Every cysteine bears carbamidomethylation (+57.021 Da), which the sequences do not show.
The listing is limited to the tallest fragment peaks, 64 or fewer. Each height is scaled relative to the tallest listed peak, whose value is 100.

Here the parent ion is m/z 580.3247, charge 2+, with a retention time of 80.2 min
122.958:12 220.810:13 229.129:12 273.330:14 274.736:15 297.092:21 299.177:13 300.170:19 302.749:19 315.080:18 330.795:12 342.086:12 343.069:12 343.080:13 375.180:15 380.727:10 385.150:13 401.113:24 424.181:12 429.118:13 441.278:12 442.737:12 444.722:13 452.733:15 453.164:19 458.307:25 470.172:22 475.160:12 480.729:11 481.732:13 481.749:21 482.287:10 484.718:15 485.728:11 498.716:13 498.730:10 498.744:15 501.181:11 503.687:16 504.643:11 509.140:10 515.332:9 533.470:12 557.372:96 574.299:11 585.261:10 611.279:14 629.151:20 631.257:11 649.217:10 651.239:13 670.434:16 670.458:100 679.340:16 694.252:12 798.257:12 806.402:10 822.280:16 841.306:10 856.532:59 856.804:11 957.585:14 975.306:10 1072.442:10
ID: DSTWIVLGLR
Certainty: very high, 99%
Modified residues: none
Theoretical neutral mass: 1158.6397 Da
Precursor mass error: -4.2 ppm
Protein match: Growth arrest-specific protein 6 (GAS6, A0A3Q1MAA6)
Residues: 337-346
Observed mass: 1158.635 Da
Peak labels:
441.278	y4-17
458.307	y4
557.372	y5
585.261	b5-18
670.458	y6
856.532	y7
957.585	y8

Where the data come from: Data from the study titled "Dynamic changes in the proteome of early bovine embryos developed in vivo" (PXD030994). The sample analysed here came from Bos taurus. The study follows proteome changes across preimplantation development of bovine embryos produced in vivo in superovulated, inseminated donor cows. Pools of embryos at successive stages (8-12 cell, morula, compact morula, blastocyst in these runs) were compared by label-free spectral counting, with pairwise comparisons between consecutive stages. The sample: strain: Holstein (donor dams); material: pooled embryos; setting: developed in vivo; time: 8-12 cell stage. Digest: trypsin. Source instrument: timsTOF Pro.